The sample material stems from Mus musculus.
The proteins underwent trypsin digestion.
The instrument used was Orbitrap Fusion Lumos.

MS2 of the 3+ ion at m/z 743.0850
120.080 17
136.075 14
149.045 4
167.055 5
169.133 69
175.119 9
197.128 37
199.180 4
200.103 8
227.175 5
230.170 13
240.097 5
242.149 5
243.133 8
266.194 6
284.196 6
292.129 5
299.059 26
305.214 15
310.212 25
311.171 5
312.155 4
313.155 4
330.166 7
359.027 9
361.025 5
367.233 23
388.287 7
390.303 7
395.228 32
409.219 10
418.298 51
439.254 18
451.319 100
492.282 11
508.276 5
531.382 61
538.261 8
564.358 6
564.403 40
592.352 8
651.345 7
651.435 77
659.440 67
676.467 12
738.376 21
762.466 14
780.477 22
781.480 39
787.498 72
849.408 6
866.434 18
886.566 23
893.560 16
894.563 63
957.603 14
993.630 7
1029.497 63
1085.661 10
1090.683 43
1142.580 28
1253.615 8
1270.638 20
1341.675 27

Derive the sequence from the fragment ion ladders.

For the precursor at m/z 743.0850 in charge state 3+, the neutral mass is 2226.233 Da.

y ions read from the C-terminal end; the starting point is water plus a proton (19.018):
y1 175.119: +156.101 = R
y3 409.219: +234.100 = possibly A + Y, or F + S, or H + P
y4 538.261: +129.042 = E
y5 651.345: +113.084 = L/I
y6 738.376: +87.031 = S
y7 866.434: +128.058 = Q
y8 1029.497: +163.063 = Y
y9 1142.580: +113.083 = L/I
y10 1270.638: +128.058 = Q
y11 1341.675: +71.037 = A
From: last y ion; to: whole peptide (MH+); difference: 885.57 = residues not identified by this step

The b ions, taken from the N-terminus, build up from a proton (1.007):
b1 418.298: +417.291 = L/I with the terminal +304.21
b2 531.382: +113.084 = L/I
b3 659.440: +128.058 = Q
b4 787.498: +128.058 = Q
b5 886.566: +99.068 = V
b6 957.603: +71.037 = A
b7 1085.661: +128.058 = Q

From these steps alone: [TMTpro]-LLQQVAQLYQSLE[234.100 Da]R. L = Leu or Ile.

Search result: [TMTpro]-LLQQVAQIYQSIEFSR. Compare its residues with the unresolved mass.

234.100: FS, 234.100 by calculation
Peptide mass: 2226.233 Da (calculated).

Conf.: 0.99
Fragment assignments:
mz,ion
120.08,immonium F
136.08,immonium Y
175.12,y1
200.10,AQ internal
242.15,LQ internal
243.13,IE internal
292.13,YQ internal
305.21,tag ion
312.16,SIE-H2O internal
330.17,SIE internal
390.30,a1
409.22,y3
418.30,b1
531.38,b2
538.26,y4
651.35,y5
659.44,b3
738.38,y6
787.50,b4
849.41,y7-NH3
866.43,y7
886.57,b5
957.60,b6
1029.50,y8
1085.66,b7
1142.58,y9
1253.62,y10-NH3
1270.64,y10
1341.68,y11